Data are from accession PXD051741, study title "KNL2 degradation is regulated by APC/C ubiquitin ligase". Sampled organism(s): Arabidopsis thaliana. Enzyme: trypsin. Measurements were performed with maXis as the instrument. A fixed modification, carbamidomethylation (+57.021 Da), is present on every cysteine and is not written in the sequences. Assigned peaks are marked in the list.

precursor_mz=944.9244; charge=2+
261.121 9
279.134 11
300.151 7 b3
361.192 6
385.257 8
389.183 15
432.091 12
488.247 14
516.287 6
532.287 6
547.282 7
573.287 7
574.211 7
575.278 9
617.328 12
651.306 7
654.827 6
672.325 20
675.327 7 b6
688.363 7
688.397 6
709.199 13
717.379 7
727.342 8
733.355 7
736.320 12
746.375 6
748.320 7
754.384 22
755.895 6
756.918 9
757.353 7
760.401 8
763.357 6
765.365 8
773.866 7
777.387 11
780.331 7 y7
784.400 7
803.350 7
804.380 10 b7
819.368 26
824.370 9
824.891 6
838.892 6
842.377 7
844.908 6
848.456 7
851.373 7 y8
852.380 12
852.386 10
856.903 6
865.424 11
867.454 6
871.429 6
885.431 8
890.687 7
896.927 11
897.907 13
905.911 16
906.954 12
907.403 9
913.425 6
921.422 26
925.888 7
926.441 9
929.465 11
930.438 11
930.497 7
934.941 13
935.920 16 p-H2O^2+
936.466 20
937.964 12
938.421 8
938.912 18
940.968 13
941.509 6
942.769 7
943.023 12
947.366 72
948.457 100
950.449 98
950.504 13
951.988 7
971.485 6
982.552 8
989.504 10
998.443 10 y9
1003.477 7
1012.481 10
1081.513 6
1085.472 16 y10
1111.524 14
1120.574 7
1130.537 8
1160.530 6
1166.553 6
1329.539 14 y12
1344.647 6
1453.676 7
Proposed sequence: LEGFLDESFASEDSQSK
Confidence: 90%
Lower-ranked matches: -
Monoisotopic mass: 1887.8374 Da
Matched intensity: 8%
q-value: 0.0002